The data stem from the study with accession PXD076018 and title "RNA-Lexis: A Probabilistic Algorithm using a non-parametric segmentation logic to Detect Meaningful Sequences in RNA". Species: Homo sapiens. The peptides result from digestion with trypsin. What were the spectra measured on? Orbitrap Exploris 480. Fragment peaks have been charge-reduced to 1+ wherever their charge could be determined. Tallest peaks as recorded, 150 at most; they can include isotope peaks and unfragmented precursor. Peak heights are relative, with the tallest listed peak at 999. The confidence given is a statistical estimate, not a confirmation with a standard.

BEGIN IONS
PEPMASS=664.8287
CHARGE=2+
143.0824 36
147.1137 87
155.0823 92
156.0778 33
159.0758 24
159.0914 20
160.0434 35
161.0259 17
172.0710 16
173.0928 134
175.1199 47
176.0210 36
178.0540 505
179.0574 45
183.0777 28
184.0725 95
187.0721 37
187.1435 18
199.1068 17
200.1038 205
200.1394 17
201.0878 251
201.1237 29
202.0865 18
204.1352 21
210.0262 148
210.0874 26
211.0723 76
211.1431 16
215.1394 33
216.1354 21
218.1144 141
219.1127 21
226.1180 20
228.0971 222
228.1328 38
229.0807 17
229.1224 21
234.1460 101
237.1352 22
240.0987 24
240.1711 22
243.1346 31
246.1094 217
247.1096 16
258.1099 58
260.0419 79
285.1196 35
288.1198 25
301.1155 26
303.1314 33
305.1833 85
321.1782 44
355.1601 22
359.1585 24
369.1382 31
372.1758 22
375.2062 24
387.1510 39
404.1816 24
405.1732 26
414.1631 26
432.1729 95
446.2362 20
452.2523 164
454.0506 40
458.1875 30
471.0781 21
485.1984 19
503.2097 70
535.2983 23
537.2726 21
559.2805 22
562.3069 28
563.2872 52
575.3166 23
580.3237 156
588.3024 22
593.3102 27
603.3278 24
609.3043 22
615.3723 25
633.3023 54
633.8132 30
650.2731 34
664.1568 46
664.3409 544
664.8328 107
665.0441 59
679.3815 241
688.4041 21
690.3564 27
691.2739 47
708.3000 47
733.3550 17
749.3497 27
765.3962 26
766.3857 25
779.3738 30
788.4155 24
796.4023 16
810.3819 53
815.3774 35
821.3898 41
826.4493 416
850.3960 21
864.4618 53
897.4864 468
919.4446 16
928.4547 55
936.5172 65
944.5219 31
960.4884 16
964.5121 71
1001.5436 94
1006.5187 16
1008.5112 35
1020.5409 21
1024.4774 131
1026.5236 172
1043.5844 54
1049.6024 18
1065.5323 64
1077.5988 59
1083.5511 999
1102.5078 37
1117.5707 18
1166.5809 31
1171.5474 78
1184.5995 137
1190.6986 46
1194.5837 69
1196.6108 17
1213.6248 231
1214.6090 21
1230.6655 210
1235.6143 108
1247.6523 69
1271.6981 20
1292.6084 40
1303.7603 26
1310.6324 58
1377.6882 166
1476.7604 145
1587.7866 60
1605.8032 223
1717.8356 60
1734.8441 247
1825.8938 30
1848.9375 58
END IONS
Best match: [Carbamidomethyl]-STGEAFVQFASK
How sure: 65%
Also possible: other, 35%
Observed mass: 1327.643 Da
Ion assignments: 1083.5511 -> y10; 897.4864 -> y8; 826.4493 -> y7; 201.0878 -> internal EA; 679.3815 -> y6; 228.0971 -> b2-H2O; 246.1094 -> b2; 1026.5236 -> y9; 452.2523 -> y4; 218.1144 -> a2; 1184.5995 -> y11; 173.0928 -> internal EA-CO; 1024.4774 -> b9; 664.8328 -> p(2+); 234.1460 -> y2; 432.1729 -> b4; 147.1137 -> y1; 305.1833 -> y3; 503.2097 -> b5; 1065.5323 -> y10-H2O; 258.1099 -> internal GEA; 563.2872 -> y5-NH3; 187.0721 -> internal GE; 285.1196 -> b3-H2O; 1008.5112 -> y9-H2O; 303.1314 -> b3; 1166.5809 -> y11-H2O; 183.0777 -> internal EA-H2O; 749.3497 -> b7; 414.1631 -> b4-H2O; 288.1198 -> internal TGE; 359.1585 -> internal TGEA; 375.2062 -> internal FVQ; 404.1816 -> a4; 159.0758 -> internal TG; 240.0987 -> internal GEA-H2O; 219.1127 -> internal AF; 216.1354 -> y2-H2O; 485.1984 -> b5-H2O